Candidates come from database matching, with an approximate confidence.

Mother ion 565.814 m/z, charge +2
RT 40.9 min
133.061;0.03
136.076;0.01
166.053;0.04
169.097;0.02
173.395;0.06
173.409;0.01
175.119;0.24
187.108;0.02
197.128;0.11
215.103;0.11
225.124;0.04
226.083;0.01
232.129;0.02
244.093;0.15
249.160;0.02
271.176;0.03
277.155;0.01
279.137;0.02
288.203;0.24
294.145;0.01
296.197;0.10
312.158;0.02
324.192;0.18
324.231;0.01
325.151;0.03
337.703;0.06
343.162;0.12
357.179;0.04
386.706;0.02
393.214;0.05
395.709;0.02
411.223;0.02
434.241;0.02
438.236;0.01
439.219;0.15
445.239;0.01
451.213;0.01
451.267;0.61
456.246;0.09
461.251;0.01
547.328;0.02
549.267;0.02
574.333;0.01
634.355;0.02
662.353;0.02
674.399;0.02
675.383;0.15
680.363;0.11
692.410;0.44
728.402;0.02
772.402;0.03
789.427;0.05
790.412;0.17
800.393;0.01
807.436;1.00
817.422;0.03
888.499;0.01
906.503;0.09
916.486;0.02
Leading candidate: (pyro)-QLVDQLYLR (prob. 99%)
Modified residues: cyclisation to pyroglutamate on the N-terminus | Chemical formula: C52H83N13O15 | Calculated mass: 1129.6132 Da | Matched intensity: 88% | Taxon: Ferrimicrobium acidiphilum | Observed mass: 1129.613 Da
Ion assignments:
y1 +R	175.119
y2 +L	288.203
y3 +Y	451.267
y5 +QL	692.410
y6 +D	807.436
y7 +V	906.503
b2 +(pyro)-QL	225.124
b3 +V	324.192
b4 +D	439.219
b6 +QL	680.363
y2-NH3	271.176
y3-NH3	434.241
y4-NH3	547.328
y5-NH3	675.383
y6-H2O	789.427
y6-NH3	790.412
y6-NH3²⁺	395.709
y7-H2O	888.499
y7-NH3²⁺	445.239
b5-H2O	549.267
b6-H2O	662.353
a2	197.128
a3	296.197
a4	411.223
int(VD-CO)	187.108
int(VD)	215.103
int(DQ)	244.093
int(LY-CO)	249.160
int(LY)	277.155
int(VDQ)	343.162
int(DQL)	357.179
int(LVDQ)	456.246
Y immonium	136.076

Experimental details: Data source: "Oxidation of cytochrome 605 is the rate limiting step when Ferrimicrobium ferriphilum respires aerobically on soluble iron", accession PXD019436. The sample material stems from Ferrimicrobium acidiphilum DSM 19497. Experimental condition: run type: fraction series; strain: DSM 19497; material: cells; fraction: basic reverse phase fraction 11. Digestion enzyme: trypsin. Spectra from Orbitrap Fusion, fragmentation method HCD.